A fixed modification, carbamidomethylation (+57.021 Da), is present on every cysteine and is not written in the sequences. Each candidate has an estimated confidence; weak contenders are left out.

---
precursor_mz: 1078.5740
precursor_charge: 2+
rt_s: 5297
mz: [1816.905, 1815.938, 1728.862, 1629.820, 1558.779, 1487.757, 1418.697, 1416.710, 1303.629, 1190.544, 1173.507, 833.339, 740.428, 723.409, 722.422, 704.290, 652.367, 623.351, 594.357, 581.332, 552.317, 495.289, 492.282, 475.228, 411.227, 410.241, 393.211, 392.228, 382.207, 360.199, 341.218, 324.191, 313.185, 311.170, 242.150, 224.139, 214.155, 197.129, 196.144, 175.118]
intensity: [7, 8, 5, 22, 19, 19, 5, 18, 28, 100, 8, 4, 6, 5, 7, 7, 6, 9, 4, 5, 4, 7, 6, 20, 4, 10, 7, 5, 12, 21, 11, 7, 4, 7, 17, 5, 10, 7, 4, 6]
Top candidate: QLVSVAAALIPFLENDDANR
Estimated probability: 99%
Mass error: +2.8 ppm
Bond coverage: 13 of 19
Measured neutral mass: 2155.133 Da
Annotation: y10 at 1190.544 | y11 at 1303.629 | y15 at 1629.820 | y3 at 360.199 | y4 at 475.228 | y14 at 1558.779 | y13 at 1487.757 | y12 at 1416.710 | b2 at 242.150 | b3 at 341.218 | b4-H2O at 410.241 | a2 at 214.155 | y17 at 1815.938 | y10-NH3 at 1173.507 | y6 at 704.290 | b8-H2O at 722.422 | b3-NH3 at 324.191 | y1 at 175.118 | b7-NH3 at 652.367 | b8 at 740.428 | b2-H2O at 224.139 | b6-NH3 at 581.332 | b8-NH3 at 723.409 | b4-NH3 at 411.227 | y7 at 833.339 | int(VAAA) at 313.185

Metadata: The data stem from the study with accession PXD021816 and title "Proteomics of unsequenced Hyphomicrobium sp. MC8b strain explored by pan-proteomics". Material from Hyphomicrobium sp. MC8b was analysed. Experimental condition: strain: MC8b; material: cells; medium: mineral minimal medium; time: exponential phase; genome: PRJEB40967. Proteolysis was carried out with trypsin. Instrument of acquisition: Q Exactive HF.